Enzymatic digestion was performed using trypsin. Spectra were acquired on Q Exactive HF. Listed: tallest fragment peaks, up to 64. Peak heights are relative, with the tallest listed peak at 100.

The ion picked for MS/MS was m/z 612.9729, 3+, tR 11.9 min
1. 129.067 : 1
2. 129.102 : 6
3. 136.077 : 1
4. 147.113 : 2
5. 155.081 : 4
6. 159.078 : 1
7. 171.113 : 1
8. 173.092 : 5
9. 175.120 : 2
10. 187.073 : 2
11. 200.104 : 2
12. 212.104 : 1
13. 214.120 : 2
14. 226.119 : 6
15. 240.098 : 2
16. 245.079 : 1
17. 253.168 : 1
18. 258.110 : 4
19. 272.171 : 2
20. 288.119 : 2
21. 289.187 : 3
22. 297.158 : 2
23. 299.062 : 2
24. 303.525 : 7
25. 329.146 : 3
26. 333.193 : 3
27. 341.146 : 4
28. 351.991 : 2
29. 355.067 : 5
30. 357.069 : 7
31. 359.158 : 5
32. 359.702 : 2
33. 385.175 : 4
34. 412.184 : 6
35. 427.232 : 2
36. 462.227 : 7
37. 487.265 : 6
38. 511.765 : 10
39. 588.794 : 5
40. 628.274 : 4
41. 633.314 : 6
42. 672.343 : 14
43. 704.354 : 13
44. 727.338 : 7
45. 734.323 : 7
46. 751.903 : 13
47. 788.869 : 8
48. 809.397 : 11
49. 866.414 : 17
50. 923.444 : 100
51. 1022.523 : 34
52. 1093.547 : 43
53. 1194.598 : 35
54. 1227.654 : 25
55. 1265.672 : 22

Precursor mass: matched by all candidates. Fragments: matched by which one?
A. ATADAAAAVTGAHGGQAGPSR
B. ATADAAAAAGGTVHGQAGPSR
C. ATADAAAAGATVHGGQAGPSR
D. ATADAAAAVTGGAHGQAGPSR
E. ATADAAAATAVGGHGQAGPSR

ATADAAAATAVGGHGQAGPSR, listed as E. Matches (b and y ions) = 9 for A, 9 for B, 9 for C, 9 for D and 15 for E.

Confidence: 0.99
Explained peaks:
175.12  y1
487.27  y5
672.34  y7
809.40  y8
866.41  y9
923.44  y10
462.23  y10^2
1022.52  y11
511.77  y11^2
1093.55  y12
1194.60  y13
633.31  y14^2
704.35  y16^2
173.09  b2
359.16  b4
200.10  y4-17^2
588.79  y13-18^2
788.87  y18-17^2
155.08  b2-18
226.12  b3-18
341.15  b4-18
412.18  b5-18
129.07  internal AG
159.08  internal AD-28
171.11  internal AV
187.07  internal AD
214.12  internal AAA
258.11  internal ADA
288.12  internal TAD
329.15  internal ADAA